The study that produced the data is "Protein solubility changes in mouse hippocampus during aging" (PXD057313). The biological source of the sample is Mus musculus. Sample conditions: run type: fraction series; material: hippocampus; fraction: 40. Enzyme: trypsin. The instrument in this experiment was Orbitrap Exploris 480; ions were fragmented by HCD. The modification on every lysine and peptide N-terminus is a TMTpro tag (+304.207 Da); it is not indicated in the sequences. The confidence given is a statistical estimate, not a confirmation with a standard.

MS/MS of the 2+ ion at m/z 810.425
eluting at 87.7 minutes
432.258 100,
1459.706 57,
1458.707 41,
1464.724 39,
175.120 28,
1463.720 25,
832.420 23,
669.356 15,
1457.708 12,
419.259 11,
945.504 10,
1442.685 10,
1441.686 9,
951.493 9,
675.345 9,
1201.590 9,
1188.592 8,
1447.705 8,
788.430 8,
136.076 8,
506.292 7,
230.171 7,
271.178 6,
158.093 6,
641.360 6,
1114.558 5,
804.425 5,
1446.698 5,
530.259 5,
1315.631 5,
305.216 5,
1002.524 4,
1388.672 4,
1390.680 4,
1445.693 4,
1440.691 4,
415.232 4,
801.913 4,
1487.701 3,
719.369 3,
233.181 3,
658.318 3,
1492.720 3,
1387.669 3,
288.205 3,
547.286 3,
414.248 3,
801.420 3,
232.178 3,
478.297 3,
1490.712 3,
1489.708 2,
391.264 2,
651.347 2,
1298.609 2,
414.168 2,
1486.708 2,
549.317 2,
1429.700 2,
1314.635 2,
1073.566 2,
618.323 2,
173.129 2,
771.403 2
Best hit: NSYYIGADGSLR (confidence 99%)
Modifications: only the fixed ones
Molecular formula: C65[13C]7H111N17[15N]2O23
Bond coverage: 10 of 11
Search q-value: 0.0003
Species: Mus musculus
Neutral mass: 1618.835 Da
Identified fragments:
| m/z | ion |
|---|---|
| 136.076 | Y immonium |
| 158.093 | y1-NH3 |
| 175.120 | y1 |
| 271.178 | y2-NH3 |
| 288.205 | y2 |
| 305.216 | whole tag |
| 391.264 | a1 |
| 414.168 | int(SYY) |
| 414.248 | y4-H2O |
| 415.232 | y4-NH3 |
| 419.259 | b1 |
| 432.258 | y4 |
| 478.297 | a2 |
| 506.292 | b2 |
| 530.259 | y5-NH3 |
| 547.286 | y5 |
| 618.323 | y6 |
| 641.360 | a3 |
| 651.347 | b3-H2O |
| 658.318 | y7-NH3 |
| 669.356 | b3 |
| 675.345 | y7 |
| 771.403 | y8-NH3 |
| 788.430 | y8 |
| 801.420 | parent-H2O²⁺ |
| 801.913 | parent-NH3²⁺ |
| 804.425 | a4 |
| 832.420 | b4 |
| 945.504 | b5 |
| 951.493 | y9 |
| 1002.524 | b6 |
| 1073.566 | b7 |
| 1114.558 | y10 |
| 1188.592 | b8 |
| 1201.590 | y11 |
| 1314.635 | b10-H2O |